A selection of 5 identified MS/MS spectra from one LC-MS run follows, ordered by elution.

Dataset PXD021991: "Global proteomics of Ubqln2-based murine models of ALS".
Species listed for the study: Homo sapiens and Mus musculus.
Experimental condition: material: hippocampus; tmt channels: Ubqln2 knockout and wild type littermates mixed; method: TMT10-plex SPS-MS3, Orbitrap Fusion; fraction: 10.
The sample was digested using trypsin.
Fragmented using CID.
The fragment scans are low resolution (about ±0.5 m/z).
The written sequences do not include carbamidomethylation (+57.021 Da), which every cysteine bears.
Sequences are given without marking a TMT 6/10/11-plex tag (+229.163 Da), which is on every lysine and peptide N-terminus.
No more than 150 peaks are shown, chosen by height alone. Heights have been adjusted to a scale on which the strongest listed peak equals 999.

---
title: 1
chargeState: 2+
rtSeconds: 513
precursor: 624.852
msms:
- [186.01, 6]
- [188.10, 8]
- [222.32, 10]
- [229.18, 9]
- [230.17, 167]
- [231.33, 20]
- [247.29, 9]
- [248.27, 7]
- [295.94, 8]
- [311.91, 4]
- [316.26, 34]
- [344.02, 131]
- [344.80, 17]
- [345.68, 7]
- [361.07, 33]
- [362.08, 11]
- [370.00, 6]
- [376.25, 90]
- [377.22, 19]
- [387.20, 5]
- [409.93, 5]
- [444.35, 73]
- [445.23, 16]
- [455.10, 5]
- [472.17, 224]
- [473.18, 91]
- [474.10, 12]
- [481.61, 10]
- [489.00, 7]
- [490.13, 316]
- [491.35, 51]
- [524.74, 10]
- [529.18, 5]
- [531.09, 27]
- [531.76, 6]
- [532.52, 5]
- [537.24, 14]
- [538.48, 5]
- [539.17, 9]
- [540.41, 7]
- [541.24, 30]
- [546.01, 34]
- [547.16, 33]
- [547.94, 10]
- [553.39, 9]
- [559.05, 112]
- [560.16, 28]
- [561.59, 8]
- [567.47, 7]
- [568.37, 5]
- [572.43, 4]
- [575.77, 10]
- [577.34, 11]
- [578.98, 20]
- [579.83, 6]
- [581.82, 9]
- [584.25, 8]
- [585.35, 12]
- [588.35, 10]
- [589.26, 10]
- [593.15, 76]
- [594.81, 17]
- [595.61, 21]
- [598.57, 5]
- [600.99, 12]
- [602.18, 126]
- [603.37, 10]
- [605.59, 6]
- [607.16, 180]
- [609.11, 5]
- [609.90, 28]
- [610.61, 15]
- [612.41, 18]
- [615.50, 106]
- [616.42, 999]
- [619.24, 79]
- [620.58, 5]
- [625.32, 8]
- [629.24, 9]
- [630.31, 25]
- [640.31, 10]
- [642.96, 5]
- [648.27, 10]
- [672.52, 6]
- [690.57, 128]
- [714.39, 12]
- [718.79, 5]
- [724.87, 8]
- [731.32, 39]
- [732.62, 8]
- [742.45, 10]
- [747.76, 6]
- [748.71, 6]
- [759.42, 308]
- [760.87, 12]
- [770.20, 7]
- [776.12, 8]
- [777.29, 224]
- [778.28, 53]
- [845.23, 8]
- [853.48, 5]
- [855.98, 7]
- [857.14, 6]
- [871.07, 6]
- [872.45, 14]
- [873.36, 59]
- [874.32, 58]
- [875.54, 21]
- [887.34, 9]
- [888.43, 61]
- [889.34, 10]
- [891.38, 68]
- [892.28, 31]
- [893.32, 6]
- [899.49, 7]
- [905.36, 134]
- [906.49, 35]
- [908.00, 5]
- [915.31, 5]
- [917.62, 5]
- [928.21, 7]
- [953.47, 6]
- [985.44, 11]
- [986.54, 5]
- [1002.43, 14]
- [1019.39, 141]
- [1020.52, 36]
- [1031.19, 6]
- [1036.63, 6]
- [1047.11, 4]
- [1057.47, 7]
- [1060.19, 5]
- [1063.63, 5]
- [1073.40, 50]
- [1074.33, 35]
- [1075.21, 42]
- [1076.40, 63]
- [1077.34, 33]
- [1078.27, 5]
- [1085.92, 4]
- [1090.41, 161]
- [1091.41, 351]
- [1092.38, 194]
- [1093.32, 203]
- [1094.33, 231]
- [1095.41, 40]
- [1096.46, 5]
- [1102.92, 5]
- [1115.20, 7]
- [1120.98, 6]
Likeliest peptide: NQSAENK (confidence 0.99)
Peak annotations:
316.26,a_1
344.02,b_1
376.25,y_1
377.22,y_1+i
472.17,b_2
490.13,y_2
531.09,a_3
541.24,b_3-H2O
559.05,b_3
560.16,b_3+i
602.18,y_3-NH3 or a_4
615.50,precursor-H2O(2+)
619.24,y_3
630.31,b_4
690.57,y_4
731.32,a_5
759.42,b_5
777.29,y_5
778.28,y_5+i
873.36,b_6
888.43,y_6-NH3
889.34,y_6-NH3+i
905.36,y_6
906.49,y_6+i

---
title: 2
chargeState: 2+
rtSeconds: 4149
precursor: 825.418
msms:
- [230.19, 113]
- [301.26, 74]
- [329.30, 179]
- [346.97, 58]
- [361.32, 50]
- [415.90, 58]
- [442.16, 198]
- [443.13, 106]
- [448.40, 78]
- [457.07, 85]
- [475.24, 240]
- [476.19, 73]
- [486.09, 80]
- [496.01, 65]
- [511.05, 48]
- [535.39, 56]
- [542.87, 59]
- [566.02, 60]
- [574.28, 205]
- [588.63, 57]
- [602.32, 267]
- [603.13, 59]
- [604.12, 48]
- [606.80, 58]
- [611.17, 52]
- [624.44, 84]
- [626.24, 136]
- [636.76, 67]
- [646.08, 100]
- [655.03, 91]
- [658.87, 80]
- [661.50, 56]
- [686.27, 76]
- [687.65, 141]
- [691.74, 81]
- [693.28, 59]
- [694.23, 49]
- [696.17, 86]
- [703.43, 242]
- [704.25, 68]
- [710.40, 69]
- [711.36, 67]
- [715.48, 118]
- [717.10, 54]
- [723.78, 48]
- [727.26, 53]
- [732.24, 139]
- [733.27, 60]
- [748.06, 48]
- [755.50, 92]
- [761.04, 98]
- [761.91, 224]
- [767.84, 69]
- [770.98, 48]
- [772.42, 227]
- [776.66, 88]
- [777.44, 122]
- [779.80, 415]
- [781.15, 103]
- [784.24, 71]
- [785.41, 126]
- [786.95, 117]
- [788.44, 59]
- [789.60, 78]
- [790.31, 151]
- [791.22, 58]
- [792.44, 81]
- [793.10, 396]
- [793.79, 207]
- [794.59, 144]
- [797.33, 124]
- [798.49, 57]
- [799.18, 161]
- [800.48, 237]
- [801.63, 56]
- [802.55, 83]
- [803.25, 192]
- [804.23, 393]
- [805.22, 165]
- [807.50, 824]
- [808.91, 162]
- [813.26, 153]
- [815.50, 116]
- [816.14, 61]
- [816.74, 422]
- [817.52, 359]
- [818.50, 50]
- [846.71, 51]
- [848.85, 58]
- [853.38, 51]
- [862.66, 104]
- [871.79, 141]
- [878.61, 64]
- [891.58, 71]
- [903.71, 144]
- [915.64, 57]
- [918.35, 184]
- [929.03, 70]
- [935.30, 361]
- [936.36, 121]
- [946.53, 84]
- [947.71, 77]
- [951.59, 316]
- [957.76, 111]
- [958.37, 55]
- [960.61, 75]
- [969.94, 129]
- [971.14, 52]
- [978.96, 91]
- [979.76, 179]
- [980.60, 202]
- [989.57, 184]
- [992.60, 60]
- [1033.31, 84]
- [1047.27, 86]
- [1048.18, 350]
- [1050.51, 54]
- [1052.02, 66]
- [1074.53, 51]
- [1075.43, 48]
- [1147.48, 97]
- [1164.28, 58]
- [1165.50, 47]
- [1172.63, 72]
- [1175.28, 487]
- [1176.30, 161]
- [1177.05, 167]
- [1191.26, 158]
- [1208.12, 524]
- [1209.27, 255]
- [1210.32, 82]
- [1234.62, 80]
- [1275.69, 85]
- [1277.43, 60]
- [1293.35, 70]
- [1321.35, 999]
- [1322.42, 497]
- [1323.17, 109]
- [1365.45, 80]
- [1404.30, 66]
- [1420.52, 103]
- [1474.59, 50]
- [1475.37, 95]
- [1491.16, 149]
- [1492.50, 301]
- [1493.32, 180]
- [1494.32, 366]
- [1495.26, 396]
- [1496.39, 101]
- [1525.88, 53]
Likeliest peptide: VLCLNCGEQTAR (confidence 0.99)
Peak annotations:
346.97,y_3
442.16,b_2
457.07,y_4-H2O
475.24,y_4
476.19,y_4+i
574.28,a_3
602.32,b_3
603.13,b_3+i
935.30,y_8
936.36,y_8+i
1048.18,y_9
1175.28,b_8
1176.30,b_8+i
1191.26,y_10-NH3
1208.12,y_10
1209.27,y_10+i
1321.35,y_11
1322.42,y_11+i
1475.37,b_11

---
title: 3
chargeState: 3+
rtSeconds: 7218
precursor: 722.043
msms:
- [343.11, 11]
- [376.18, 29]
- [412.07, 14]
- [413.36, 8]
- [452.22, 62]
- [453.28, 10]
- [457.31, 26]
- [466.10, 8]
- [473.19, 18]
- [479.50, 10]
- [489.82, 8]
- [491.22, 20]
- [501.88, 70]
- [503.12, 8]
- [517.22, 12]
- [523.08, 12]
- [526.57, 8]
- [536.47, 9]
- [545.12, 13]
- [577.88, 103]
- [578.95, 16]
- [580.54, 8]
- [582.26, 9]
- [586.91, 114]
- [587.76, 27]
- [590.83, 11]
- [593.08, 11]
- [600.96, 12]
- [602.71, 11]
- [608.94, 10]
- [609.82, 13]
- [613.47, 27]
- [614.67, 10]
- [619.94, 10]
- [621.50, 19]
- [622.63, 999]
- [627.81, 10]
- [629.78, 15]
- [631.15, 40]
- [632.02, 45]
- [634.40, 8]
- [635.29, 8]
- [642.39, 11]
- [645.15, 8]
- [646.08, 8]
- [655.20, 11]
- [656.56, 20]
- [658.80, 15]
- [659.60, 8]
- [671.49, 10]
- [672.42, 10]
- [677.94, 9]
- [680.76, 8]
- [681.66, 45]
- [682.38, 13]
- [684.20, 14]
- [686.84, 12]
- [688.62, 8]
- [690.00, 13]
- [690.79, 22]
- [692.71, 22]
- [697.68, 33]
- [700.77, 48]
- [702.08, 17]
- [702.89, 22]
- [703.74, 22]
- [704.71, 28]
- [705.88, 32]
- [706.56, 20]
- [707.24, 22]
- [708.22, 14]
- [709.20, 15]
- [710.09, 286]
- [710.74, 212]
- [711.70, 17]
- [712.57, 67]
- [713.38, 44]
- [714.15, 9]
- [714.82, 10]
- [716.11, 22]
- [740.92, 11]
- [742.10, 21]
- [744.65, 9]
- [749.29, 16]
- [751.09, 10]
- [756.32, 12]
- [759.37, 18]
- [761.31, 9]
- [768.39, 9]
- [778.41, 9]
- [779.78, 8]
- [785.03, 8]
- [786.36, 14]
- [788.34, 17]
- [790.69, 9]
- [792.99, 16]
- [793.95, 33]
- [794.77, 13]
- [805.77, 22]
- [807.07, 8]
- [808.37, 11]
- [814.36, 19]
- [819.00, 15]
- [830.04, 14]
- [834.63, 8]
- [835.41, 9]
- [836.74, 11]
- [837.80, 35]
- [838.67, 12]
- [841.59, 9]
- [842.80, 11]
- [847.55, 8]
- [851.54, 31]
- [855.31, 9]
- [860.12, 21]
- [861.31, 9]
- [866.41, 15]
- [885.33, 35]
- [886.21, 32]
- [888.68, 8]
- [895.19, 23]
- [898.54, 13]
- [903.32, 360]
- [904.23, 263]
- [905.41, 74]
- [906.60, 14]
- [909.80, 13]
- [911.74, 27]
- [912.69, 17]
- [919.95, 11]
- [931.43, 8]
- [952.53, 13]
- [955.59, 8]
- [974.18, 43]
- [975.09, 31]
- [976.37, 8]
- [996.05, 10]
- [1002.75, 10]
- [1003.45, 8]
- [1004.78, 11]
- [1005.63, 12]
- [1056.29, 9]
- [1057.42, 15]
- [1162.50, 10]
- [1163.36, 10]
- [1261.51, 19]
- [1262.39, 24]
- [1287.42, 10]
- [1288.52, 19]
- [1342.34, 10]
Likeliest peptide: IPQISYASTAPDLSDNSR (confidence 0.90)
Peak annotations:
376.18,y_3
452.22,y_8(2+)
577.88,y_5
578.95,y_5+i
586.91,b_9-H2O(2+)
622.63,b_10-H2O(2+)
631.15,b_10(2+)
716.11,precursor-H2O(3+)
742.10,y_14(2+)
793.95,b_13(2+)
885.33,y_8-H2O
903.32,y_8
904.23,y_8+i
974.18,y_9
975.09,y_9+i

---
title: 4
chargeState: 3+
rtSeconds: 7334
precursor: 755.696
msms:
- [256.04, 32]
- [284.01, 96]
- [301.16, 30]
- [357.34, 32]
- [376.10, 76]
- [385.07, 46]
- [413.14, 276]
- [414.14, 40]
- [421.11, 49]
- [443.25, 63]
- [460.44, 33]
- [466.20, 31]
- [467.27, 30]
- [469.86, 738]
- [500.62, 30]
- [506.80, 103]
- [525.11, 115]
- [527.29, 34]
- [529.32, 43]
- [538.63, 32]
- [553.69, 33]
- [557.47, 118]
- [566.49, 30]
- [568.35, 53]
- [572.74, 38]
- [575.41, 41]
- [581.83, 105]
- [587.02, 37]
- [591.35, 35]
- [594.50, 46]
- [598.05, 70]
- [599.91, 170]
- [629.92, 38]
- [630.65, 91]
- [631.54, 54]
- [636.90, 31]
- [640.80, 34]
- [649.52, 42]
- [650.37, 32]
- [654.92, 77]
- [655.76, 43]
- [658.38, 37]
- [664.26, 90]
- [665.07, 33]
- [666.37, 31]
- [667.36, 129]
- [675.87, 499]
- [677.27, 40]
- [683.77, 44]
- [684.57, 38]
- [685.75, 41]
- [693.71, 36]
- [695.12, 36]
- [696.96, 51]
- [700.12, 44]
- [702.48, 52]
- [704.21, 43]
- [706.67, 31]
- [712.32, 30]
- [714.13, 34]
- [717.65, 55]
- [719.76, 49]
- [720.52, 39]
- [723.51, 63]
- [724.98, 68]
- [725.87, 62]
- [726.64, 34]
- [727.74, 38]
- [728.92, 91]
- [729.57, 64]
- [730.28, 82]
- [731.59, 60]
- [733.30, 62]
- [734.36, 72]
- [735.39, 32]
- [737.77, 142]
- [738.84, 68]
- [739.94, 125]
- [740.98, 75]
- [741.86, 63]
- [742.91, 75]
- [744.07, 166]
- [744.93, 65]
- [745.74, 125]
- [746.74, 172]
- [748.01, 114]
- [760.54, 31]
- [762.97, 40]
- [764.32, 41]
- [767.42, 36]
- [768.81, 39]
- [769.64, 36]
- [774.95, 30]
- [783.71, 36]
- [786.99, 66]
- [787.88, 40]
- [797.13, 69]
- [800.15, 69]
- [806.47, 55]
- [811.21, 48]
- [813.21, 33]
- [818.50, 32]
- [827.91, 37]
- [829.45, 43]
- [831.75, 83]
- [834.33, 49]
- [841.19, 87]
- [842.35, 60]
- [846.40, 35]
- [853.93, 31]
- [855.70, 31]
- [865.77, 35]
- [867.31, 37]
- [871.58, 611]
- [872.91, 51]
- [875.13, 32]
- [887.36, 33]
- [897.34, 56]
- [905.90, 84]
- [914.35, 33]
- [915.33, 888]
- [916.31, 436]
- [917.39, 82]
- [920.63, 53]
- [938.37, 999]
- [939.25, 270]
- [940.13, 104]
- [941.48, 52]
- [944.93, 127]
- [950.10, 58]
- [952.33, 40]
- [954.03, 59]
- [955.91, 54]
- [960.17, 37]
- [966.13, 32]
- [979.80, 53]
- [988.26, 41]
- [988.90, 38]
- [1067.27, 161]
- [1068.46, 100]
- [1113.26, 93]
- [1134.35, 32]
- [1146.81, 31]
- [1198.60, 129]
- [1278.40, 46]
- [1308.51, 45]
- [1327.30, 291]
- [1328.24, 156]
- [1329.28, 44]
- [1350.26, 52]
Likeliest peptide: LWGSGGQPWEPPADDMHR (confidence 0.99)
Peak annotations:
469.86,y_8(2+)
525.11,y_9-H2O(2+)
529.32,b_2
599.91,b_9(2+)
664.26,b_10(2+)
675.87,y_11(2+)
730.28,b_5
739.94,y_12(2+)
744.07,y_6
744.93,y_6+i
841.19,y_7
842.35,y_7+i
915.33,b_7
916.31,b_7+i
938.37,y_8
939.25,y_8+i
1067.27,y_9
1068.46,y_9+i
1198.60,b_9
1327.30,b_10
1328.24,b_10+i

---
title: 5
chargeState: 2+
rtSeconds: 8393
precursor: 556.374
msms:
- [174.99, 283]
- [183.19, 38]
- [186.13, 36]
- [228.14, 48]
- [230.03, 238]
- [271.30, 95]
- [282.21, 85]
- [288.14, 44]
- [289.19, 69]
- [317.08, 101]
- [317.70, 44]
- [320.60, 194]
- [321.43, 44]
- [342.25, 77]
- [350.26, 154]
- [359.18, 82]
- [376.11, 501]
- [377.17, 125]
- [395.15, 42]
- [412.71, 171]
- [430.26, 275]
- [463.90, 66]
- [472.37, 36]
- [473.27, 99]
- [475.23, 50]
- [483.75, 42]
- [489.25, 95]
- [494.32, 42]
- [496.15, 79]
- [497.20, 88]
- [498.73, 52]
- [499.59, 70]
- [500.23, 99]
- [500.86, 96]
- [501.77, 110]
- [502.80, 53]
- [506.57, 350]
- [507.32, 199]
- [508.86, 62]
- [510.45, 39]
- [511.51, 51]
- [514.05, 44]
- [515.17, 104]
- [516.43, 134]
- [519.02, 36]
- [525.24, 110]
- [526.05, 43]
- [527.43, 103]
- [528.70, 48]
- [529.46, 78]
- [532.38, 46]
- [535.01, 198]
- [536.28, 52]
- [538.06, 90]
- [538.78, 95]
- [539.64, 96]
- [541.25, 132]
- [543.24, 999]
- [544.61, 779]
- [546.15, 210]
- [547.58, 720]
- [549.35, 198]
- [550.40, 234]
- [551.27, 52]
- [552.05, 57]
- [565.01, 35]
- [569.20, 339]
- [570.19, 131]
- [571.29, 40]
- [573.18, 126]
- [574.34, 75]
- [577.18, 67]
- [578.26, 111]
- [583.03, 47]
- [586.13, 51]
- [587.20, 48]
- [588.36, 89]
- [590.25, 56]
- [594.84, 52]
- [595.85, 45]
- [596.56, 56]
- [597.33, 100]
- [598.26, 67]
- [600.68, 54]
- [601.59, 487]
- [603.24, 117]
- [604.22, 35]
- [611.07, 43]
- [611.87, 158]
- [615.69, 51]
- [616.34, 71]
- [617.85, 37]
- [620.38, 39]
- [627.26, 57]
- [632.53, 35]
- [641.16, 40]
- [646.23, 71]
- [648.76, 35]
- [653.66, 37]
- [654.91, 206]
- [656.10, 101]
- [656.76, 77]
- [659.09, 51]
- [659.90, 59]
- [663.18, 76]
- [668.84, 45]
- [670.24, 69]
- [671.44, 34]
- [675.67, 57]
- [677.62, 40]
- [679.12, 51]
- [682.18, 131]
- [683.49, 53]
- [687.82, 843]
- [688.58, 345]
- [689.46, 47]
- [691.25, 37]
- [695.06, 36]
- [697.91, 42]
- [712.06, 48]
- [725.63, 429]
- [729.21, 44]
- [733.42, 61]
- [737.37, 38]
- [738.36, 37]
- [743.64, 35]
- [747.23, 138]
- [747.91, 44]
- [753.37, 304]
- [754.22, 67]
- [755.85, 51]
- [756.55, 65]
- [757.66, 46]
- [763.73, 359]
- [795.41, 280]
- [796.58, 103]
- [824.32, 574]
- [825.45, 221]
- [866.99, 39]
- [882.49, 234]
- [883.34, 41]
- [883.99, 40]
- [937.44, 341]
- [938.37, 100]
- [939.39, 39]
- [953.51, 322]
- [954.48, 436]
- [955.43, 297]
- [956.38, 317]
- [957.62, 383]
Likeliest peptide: SLLPLALR (confidence 0.95)
Peak annotations:
174.99,y_1
288.14,y_2
317.08,b_1
359.18,y_3
430.26,b_2
515.17,a_3
525.24,b_3-H2O
526.05,b_3-H2O+i
543.24,b_3
547.58,precursor-H2O(2+)
569.20,y_5
570.19,y_5+i
753.37,b_5
754.22,b_5+i
795.41,y_7
796.58,y_7+i
824.32,b_6
825.45,b_6+i
937.44,b_7
938.37,b_7+i